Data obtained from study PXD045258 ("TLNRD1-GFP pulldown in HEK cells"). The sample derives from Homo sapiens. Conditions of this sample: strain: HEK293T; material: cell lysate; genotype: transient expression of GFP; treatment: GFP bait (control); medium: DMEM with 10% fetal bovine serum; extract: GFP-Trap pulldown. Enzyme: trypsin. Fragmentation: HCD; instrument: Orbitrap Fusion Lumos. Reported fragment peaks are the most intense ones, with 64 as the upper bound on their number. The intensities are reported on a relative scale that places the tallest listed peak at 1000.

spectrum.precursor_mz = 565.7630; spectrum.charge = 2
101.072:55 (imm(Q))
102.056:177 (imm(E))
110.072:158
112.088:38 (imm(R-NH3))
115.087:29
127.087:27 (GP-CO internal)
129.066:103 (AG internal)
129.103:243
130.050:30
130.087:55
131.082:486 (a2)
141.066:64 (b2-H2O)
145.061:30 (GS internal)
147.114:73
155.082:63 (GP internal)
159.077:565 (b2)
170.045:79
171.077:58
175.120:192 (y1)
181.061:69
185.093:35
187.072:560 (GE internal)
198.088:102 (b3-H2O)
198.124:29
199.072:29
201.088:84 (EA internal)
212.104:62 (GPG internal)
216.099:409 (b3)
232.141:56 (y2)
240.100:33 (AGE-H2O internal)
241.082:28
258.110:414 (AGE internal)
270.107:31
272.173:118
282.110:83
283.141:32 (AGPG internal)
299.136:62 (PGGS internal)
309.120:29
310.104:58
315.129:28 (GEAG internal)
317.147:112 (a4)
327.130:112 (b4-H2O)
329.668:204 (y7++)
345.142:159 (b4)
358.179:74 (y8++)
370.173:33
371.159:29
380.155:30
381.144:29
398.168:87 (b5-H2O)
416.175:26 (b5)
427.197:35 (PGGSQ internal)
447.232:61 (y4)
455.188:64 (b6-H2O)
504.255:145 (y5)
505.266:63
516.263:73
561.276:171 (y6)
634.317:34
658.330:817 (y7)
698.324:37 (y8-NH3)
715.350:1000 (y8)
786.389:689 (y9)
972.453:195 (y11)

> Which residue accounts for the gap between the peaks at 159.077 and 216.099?
Spacing 57.022 -> glycine (G), residue mass 57.021.

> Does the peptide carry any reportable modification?
No, nothing to report.

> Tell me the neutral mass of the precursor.
That works out to 1129.511 Da: (m/z − 1.00728) × 2.

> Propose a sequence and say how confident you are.
1. SAGEAGPGGSQGR (confident)

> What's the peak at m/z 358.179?
m/z 358.179 is assigned as y8++, that is, the last 8 residues (GPGGSQGR), charge 2+.

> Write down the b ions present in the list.
b2, b3, b4 and b5.